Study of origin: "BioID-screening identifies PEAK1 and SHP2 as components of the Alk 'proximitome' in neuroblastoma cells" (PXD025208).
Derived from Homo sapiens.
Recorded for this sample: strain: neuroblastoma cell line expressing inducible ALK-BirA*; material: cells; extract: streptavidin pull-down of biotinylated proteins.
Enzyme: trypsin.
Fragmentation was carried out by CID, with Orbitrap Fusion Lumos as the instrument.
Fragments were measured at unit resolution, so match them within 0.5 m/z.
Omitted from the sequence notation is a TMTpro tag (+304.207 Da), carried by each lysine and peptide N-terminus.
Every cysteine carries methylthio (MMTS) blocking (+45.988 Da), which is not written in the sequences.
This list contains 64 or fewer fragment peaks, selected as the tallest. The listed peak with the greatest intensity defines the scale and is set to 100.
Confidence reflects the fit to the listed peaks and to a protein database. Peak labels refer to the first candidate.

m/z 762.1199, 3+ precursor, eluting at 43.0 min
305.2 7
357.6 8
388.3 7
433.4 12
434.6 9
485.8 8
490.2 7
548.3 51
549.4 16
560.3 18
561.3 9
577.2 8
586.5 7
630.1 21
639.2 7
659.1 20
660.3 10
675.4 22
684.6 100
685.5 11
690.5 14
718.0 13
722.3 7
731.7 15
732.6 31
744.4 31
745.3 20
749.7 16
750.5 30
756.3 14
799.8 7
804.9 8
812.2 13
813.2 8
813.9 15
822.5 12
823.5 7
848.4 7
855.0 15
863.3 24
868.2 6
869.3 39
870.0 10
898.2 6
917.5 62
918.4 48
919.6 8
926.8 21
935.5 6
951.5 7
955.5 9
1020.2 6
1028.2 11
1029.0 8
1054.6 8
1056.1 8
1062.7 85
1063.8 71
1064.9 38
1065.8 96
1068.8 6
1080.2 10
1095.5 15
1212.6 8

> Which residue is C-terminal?
K (lysine).

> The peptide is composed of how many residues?
A total of 14 residues.

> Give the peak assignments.
433.4 b1 or y1-H2O, 490.2 b2, 548.3 y2, 560.3 b3-NH3, 577.2 b3, 675.4 y7++ or b8-H2O++, 684.6 b8++, 690.5 b4, 744.4 b5-NH3, 756.3 p-H2O+++, 812.2 b11++, 848.4 b6, 855.0 y11++, 869.3 b12++, 898.2 y12++, 917.5 y6, 926.8 y13++, 935.5 b7

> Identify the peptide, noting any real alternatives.
QGSLASSKPASNPK (confident)